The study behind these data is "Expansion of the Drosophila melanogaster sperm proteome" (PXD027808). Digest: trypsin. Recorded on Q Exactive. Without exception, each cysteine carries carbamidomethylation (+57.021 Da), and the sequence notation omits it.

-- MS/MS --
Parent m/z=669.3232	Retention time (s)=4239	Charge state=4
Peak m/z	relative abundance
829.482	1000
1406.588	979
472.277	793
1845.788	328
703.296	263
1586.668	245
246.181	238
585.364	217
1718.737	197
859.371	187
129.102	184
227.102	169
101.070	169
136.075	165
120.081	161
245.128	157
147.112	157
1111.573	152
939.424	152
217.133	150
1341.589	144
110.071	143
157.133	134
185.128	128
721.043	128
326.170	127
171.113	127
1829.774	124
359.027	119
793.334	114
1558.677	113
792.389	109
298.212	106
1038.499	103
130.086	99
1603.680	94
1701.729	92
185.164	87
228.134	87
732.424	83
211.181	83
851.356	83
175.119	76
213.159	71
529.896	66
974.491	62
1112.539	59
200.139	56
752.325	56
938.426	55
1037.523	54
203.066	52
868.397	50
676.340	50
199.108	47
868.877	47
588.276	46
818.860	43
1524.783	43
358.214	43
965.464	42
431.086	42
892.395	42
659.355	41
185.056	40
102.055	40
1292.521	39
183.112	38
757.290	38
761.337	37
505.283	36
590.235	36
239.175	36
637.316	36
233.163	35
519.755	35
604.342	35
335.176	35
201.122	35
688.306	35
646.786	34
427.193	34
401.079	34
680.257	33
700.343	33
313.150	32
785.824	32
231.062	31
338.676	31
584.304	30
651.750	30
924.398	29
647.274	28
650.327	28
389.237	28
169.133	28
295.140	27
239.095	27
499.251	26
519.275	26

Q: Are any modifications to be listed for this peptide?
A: Yes: oxidation on M4.

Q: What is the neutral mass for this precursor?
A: The value is 2673.264 Da, the product of (m/z − 1.00728) and 4.

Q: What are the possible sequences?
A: DDLM(ox)EHFHHINPTNQPFLPEVK 0.99

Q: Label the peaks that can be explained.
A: 829.48 = y7, 472.28 = y4, 1845.79 = b15, 703.30 = b11++, 1586.67 = b13-NH3, 246.18 = y2, 585.36 = y5, 859.37 = b14++, 129.10 = y1-H2O, 101.07 = immonium Q, 120.08 = immonium F, 147.11 = y1, 1341.59 = b11-CH4SO, 110.07 = immonium H, 326.17 = PEV internal, 793.33 = b13-H2O++, 130.09 = y1-NH3, 1603.68 = b13, 732.42 = y6, 203.07 = a2, 358.21 = PFL internal, 102.06 = immonium E, 757.29 = b6, 427.19 = NPTN internal, 313.15 = NPT internal, 231.06 = b2, 584.30 = PFLPE internal, 295.14 = NPT-H2O internal

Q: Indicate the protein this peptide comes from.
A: FI06517p (CG8959-RA, C1C543), residues 669 to 690; number of other genes with the same peptide: 2.